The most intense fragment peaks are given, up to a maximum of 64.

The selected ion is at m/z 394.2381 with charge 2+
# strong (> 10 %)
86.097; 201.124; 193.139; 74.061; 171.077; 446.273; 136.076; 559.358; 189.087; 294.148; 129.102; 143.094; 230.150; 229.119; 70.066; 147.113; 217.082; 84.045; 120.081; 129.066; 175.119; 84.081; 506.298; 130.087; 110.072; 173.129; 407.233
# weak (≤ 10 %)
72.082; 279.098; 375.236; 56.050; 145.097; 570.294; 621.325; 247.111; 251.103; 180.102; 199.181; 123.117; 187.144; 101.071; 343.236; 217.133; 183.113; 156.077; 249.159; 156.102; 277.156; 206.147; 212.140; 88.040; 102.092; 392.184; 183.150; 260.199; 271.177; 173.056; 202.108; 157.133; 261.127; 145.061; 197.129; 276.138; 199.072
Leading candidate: DLLASIR
Conf.: 70%
Precursor neutral mass: 786.462 Da
Ion assignments:
86.097  imm. L/I
88.040  a1
175.119  y1
201.124  a2
229.119  b2
271.177  y2-NH3
375.236  y3
446.273  y4
559.358  y5

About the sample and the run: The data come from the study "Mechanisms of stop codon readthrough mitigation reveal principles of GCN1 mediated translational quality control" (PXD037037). The study's record names Caenorhabditis elegans and Homo sapiens. Proteins were subjected to digestion with trypsin. Note that the data were acquired on Q Exactive HF with HCD fragmentation.